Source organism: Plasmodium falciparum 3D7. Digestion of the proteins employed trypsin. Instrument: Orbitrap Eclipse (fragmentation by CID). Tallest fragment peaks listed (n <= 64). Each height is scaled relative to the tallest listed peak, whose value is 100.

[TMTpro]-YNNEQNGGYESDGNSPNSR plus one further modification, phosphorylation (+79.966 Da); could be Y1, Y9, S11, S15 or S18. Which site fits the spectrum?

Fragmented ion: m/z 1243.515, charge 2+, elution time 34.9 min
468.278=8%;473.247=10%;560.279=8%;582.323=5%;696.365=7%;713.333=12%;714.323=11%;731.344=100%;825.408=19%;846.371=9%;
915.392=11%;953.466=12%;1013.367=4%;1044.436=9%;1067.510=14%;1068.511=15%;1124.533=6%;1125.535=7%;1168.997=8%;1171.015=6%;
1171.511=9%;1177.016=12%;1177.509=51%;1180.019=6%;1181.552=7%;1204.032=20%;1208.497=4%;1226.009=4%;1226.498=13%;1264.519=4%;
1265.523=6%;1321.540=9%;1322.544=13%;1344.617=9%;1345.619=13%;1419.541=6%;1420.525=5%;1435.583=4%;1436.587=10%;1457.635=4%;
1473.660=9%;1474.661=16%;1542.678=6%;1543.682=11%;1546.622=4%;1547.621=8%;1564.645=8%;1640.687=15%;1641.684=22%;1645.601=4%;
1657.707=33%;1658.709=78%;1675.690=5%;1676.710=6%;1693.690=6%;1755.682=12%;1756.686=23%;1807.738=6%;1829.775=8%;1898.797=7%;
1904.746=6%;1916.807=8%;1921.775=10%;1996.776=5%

Fits S11, not Y9: y_9 at 1013.367, b_9 at 1344.617 and b_10 at 1473.660. The ions y_7 at 731.344, y_8 at 846.371 and b_12 at 1755.682 fit S11 and not S15. What is seen for y_4 at 473.247, y_7 at 731.344 and b_12 at 1755.682 fits S11 and does not fit S18. The modification is placed on S11, which gives [TMTpro]-YNNEQNGGYES[Phospho]DGNSPNSR.

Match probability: 99%
Fragment annotation: y_4 (473.25) | y_5 (560.28) | y_7 (731.34) | y_8 (846.37) | y_9 (1013.37) | b_1 (468.28) | b_2 (582.32) | b_3 (696.37) | b_4 (825.41) | b_5 (953.47) | b_6 (1067.51) | b_7 (1124.53) | b_8 (1181.55) | b_9 (1344.62) | b_10 (1473.66) | b_12 (1755.68) | y_7-H2O (713.33) | y_7-NH3 (714.32) | y_9-H3PO4 (915.39) | y_10-H3PO4 (1044.44) | y_12-H3PO4 (1264.52) | y_13-H3PO4 (1321.54) | y_14-H3PO4 (1435.58) | b_11-H3PO4 (1542.68) | b_12-H3PO4 (1657.71) | b_6 isotope (1068.51) | b_7 isotope (1125.54) | y_12-H3PO4 isotope (1265.52) | y_13-H3PO4 isotope (1322.54) | b_9 isotope (1345.62) | b_11-H3PO4 isotope (1543.68) | b_12 isotope (1756.69)